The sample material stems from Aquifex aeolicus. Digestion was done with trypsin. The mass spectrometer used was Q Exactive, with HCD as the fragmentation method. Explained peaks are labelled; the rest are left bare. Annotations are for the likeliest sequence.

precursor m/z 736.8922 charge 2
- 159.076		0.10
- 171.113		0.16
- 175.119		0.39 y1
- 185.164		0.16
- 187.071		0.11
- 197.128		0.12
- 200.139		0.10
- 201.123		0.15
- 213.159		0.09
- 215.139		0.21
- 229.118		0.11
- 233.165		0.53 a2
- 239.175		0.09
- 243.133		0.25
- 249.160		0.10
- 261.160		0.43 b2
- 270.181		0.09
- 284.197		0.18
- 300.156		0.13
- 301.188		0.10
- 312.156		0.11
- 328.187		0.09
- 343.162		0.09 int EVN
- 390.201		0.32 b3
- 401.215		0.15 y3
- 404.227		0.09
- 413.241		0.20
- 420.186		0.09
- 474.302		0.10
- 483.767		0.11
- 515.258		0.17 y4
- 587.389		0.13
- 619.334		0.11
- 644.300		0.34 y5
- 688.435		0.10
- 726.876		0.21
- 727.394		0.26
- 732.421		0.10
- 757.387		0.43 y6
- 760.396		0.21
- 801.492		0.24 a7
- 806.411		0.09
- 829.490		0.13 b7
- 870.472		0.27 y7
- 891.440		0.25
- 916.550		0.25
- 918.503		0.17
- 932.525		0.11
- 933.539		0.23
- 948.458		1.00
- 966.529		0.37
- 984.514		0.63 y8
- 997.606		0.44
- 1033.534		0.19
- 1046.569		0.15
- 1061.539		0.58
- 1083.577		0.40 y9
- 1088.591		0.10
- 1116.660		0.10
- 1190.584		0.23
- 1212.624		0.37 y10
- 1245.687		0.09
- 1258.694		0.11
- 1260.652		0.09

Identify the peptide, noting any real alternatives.
FLEVNLIENPER (confidence 0.99)

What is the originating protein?
Uncharacterized protein aq_1824 (aq_1824, O67685), residues 251 to 262.

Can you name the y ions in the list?
y1, y3, y4, y5, y6, y7, y8, y9 and y10.

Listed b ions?
b2, b3 and b7.

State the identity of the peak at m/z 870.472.
The annotation at m/z 870.472 is y7, which stands for the last 7 residues (LIENPER), charge 1+.